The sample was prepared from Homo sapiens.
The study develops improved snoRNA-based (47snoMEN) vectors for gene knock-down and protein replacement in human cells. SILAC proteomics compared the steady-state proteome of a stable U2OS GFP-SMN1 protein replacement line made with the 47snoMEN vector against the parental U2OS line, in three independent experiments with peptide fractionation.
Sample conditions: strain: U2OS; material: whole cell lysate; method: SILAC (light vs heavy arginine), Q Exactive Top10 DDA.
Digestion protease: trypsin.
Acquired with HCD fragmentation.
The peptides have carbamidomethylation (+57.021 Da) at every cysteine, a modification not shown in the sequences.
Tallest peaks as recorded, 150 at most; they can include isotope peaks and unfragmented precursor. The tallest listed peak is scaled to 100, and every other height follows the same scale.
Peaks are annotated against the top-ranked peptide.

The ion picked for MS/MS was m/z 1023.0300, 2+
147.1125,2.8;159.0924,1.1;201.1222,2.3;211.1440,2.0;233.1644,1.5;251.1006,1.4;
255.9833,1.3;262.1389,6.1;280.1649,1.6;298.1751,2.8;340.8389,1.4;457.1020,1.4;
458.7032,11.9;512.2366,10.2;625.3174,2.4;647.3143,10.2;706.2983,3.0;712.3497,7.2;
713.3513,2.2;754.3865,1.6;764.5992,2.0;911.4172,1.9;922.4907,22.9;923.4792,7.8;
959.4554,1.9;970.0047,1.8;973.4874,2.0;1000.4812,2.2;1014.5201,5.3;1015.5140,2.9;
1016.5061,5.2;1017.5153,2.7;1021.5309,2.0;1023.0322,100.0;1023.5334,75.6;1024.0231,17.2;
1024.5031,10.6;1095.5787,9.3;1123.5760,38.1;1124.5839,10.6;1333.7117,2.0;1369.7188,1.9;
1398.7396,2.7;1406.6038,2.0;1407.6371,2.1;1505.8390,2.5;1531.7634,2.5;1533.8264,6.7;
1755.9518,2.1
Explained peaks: 147.1125 -> y1 | 201.1222 -> int. IS | 211.1440 -> int. PI | 251.1006 -> int. SY | 262.1389 -> y2 | 280.1649 -> int. PIS-H2O | 298.1751 -> int. PIS | 512.2366 -> y4 | 625.3174 -> y5 | 647.3143 -> b5 | 712.3497 -> y6 | 713.3513 -> y6 M+1 | 911.4172 -> b7 | 922.4907 -> y8 | 1014.5201 -> prec-NH3^2+ | 1023.0322 -> prec^2+ | 1023.5334 -> prec^2+ M+1 | 1095.5787 -> a9 | 1123.5760 -> b9 | 1124.5839 -> b9 M+1 | 1333.7117 -> b11 | 1398.7396 -> y12 | 1505.8390 -> a13 | 1533.8264 -> b13
ID: REVFDTYLVPISISYDK [very strong, 99%]
Modifications: none
Monoisotopic mass: 2044.0517 Da
Precursor error: -3.1 ppm
Matched intensity: 78%